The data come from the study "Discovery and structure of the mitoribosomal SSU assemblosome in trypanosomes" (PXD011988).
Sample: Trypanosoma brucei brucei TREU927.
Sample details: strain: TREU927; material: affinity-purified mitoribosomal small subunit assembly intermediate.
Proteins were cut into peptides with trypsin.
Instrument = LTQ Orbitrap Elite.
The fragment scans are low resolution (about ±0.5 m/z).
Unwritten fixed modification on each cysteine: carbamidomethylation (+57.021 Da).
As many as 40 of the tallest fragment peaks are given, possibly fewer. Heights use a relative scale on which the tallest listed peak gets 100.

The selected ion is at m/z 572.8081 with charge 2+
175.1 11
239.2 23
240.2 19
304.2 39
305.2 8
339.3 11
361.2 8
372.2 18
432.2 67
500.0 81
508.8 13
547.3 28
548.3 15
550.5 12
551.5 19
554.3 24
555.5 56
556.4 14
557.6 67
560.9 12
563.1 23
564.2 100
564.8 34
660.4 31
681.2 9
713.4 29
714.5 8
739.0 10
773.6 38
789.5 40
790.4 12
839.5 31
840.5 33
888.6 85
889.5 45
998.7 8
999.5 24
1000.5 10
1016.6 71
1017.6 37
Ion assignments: y1 +R at 175.1, y2 +W at 361.2, y3 +A at 432.2, y4 +D at 547.3, y5 +L at 660.4, y6 +E at 789.5, y7 +V at 888.6, y8 +Q at 1016.6, y8²⁺ at 508.8, b6 at 713.4, y8-NH3 at 999.5, b2-H2O at 239.2, b3-NH3 at 339.3, precursor-H2O²⁺ at 564.2, b6 M+1 at 714.5, y6 M+1 at 790.4, y7 M+1 at 889.5, y8-NH3 M+1 at 1000.5, y8 M+1 at 1017.6
Peptide call: KQVELDAWR
Certainty: very strong
Close rivals: nothing close
PTMs: none | Precursor error: -1.8 ppm | Bonds covered: 8 of 8 | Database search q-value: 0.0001 | Protein: RNA-editing substrate-binding complex 7 protein domain-containing protein (Tb11.01.0880, Q384B4) | Residues: 105-113 | Taxon: Trypanosoma brucei | Observed mass: 1143.602 Da | Residues whose order the peaks leave open: none